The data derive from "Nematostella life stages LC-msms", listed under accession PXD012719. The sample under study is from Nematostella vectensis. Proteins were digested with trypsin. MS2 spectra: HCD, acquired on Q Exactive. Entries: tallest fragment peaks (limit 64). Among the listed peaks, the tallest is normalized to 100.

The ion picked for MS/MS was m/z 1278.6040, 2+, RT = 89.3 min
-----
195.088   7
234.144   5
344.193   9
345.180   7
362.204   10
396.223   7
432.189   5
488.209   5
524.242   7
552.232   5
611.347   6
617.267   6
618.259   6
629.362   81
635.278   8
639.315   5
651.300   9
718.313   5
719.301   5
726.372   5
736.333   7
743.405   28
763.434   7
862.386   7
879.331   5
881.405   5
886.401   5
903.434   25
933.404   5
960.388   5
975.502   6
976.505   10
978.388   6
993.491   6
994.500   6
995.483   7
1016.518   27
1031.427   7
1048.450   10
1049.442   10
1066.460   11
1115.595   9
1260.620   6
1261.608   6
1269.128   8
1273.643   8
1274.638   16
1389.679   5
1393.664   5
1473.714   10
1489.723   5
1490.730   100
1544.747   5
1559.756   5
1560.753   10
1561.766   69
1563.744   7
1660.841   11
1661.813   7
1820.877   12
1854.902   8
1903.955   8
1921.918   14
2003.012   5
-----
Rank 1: FTNSGQTC(cam)VAPDYVLC(cam)NPGIQSK
Match probability: 90%
Alternatives: none found
Modified residues: carbamidomethylation on C8 and carbamidomethylation on C16 | Theoretical neutral mass: 2555.1785 Da | Precursor mass error: +5.9 ppm | Share of listed intensity explained: 71% | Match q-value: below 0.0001 | Protein match: Aldehyde dehydrogenase domain-containing protein (NEMVEDRAFT_v1g170078, A7SFM8) | Taxon: Nematostella vectensis | Observed mass: 2555.193 Da
Assignments: 234.14 [y2]; 344.19 [y3-H2O]; 345.18 [y3-NH3]; 362.20 [y3]; 396.22 [internal PGIQ]; 432.19 [b4-H2O]; 611.35 [y6-H2O]; 617.27 [b6-H2O]; 618.26 [b6-NH3]; 629.36 [y6]; 635.28 [b6]; 718.31 [b7-H2O]; 719.30 [b7-NH3]; 726.37 [y7-NH3]; 736.33 [b7]; 743.41 [y7]; 879.33 [b8-NH3]; 886.40 [y8-NH3]; 903.43 [y8]; 978.39 [b9-NH3]; 1016.52 [y9]; 1048.45 [b10-H2O]; 1049.44 [b10-NH3]; 1066.46 [b10]; 1115.60 [y10]; 1393.66 [y12]; 1473.71 [y13-NH3]; 1490.73 [y13]; 1544.75 [y14-NH3]; 1561.77 [y14]; 1660.84 [y15]; 1820.88 [y16]; 1921.92 [y17]